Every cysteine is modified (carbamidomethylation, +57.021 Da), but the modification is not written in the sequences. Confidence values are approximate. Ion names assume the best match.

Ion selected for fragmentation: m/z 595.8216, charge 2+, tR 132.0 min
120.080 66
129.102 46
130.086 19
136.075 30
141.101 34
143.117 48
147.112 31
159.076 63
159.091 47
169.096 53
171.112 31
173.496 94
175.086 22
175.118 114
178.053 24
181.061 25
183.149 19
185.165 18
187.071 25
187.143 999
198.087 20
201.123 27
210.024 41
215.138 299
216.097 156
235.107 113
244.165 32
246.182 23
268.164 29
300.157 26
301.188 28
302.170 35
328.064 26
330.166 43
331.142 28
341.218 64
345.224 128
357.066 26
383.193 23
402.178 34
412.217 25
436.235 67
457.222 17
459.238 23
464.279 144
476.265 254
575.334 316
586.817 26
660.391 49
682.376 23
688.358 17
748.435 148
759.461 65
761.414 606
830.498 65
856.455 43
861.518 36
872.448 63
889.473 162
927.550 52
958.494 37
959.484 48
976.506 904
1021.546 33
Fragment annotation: 143.117 = GI-CO internal, 159.091 = imm(W), 171.112 = GI internal, 175.118 = y1, 187.143 = a2, 198.087 = SQ-H2O internal, 201.123 = LS internal, 215.138 = b2, 216.097 = SQ internal, 302.170 = b3, 345.224 = y3, 402.178 = SQW internal, 412.217 = b4-H2O, 459.238 = y4-NH3, 476.265 = y4, 575.334 = y5, 586.817 = parent-H2O++, 761.414 = y6, 872.448 = y7-NH3, 889.473 = y7, 958.494 = y8-H2O, 959.484 = y8-NH3, 976.506 = y8
ID: TLSQWVMGIR (prob. 0.99)
Modified residues: none
Precursor mass error: +0.7 ppm
Protein: Amyloid beta A4 precursor protein-binding family B member 1-interacting protein (Apbb1ip, Q8R5A3)
Location: 409-418

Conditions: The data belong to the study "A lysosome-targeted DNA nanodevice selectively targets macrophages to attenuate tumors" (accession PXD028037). Organism(s): Mus musculus. Cells lysed in 4% sodium deoxycholate, reduced with DTT, alkylated with iodoacetamide, trypsin digested overnight, SDC removed by TFA precipitation, desalted on Oasis HLB µElution plate; LC-MS/MS on Orbitrap Fusion Lumos. The digesting enzyme was trypsin. Acquired on Orbitrap Fusion Lumos with HCD.